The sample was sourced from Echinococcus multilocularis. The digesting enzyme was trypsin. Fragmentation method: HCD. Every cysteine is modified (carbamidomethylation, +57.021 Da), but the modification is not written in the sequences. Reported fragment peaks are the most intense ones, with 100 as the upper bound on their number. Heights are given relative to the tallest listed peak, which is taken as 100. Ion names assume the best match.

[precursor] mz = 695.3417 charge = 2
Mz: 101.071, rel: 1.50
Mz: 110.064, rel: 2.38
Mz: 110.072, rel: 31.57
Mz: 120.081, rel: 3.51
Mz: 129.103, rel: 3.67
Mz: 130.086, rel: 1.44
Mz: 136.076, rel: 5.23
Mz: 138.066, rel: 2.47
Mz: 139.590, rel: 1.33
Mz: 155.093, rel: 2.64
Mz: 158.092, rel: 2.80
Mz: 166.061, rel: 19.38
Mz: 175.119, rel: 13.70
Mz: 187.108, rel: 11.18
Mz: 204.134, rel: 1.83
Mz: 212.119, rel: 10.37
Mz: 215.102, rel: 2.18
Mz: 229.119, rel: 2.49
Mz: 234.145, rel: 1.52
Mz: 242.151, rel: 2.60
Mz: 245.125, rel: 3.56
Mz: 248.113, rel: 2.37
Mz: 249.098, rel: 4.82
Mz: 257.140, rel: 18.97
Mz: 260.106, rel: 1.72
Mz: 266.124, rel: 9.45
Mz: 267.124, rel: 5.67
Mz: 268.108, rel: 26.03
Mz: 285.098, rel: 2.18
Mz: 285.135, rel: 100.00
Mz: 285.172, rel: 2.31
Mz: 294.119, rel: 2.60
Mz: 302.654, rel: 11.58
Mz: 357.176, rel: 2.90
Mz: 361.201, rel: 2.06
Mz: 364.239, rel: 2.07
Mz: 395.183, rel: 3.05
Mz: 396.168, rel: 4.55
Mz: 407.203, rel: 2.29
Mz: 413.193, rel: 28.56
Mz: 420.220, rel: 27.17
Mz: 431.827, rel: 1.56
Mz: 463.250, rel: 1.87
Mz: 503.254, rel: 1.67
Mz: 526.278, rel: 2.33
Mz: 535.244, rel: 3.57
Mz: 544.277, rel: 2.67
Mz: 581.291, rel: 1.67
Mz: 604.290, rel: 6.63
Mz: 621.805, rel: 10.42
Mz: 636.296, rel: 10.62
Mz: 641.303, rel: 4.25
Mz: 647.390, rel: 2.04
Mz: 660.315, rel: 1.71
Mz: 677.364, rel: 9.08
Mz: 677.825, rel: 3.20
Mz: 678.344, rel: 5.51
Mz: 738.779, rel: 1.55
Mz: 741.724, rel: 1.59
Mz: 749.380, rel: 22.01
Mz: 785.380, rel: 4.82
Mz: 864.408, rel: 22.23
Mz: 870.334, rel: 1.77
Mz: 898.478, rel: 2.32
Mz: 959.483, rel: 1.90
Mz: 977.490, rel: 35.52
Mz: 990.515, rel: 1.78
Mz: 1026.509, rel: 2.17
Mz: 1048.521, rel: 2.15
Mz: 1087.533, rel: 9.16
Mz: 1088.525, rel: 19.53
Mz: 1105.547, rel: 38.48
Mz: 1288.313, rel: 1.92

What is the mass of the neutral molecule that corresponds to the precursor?
1388.669 Da, i.e. (m/z − 1.00728) × 2.

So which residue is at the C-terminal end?
R, arginine.

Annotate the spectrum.
y1 175.119; y4 420.220; y5 535.244; y6 636.296; y7 749.380; y8 864.408; y9 977.490; y10 1105.547; y11++ 621.805; b2 285.135; b3 413.193; b4 526.278; b5 641.303; y1-NH3 158.092; y2-NH3 245.125; y9-H2O 959.483; y10-H2O 1087.533; y10-NH3 1088.525; y10-H2O++ 544.277; b2-H2O 267.124; b3-H2O 395.183; b3-NH3 396.168; a2 257.140; int(LD) 229.119; int(QL) 242.151; int(HQ) 266.124; int(QLD) 357.176; Imm-Q 101.071; Imm-H 110.072; Imm-F 120.081

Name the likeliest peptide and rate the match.
FHQLDITDSASR
Match probability: 99%

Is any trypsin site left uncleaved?
No.

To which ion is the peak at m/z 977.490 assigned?
You are looking at y9 at m/z 977.490, which corresponds to the last 9 residues (LDITDSASR), charge 1+.